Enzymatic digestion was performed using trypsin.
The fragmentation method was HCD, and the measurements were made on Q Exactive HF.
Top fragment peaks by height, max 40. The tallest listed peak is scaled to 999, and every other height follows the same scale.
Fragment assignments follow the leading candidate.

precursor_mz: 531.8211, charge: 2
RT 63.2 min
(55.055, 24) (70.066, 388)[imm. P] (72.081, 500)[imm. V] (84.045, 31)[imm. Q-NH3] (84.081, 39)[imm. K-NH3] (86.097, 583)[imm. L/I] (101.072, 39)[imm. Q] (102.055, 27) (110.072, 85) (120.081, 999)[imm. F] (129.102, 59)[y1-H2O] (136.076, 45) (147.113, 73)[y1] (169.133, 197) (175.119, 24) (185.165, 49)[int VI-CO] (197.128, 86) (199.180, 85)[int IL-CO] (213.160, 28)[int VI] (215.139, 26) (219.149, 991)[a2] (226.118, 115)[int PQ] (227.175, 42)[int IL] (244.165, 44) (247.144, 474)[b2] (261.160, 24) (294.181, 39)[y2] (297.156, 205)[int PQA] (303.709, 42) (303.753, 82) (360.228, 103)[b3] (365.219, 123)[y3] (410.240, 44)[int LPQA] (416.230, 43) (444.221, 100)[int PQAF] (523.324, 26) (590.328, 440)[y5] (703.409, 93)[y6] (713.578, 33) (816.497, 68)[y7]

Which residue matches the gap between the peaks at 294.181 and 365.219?
The peaks are 71.038 apart, matching alanine (A) with residue mass 71.037.

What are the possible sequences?
- FVILPQAFK - 99%

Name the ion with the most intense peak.
Ion: imm. F. m/z: 120.081. Corresponds to the immonium ion of phenylalanine.

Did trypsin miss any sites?
The peptide contains none.

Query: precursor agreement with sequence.
The mass error is +0.3 ppm, as the calculated m/z is 531.8210.

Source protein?
Periplasmic component/domain (HisJ) (FTRO_0080690, A0A3F3HB77), residues 405 to 413.